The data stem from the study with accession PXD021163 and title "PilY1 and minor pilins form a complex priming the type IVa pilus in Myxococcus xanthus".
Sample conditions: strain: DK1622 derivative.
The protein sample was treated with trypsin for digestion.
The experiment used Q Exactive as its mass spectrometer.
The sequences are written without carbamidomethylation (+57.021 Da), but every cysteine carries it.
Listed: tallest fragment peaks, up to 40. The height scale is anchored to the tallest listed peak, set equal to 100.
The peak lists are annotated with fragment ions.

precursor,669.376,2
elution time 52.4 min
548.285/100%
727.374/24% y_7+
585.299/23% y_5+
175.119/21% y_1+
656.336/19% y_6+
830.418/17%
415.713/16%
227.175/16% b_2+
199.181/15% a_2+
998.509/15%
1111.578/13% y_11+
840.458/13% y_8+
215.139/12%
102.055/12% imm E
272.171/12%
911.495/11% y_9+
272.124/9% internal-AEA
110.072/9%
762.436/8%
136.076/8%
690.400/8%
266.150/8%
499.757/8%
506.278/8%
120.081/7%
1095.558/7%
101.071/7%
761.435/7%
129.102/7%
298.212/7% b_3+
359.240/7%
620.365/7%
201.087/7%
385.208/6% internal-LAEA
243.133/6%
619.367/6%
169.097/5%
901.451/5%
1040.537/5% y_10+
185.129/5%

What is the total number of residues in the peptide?
Its length is 13 residues.

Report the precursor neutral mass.
1336.737 Da, from (m/z − 1.00728) × 2.

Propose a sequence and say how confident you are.
LLAEALAAPSPER
Confidence in the match: near certain, 99%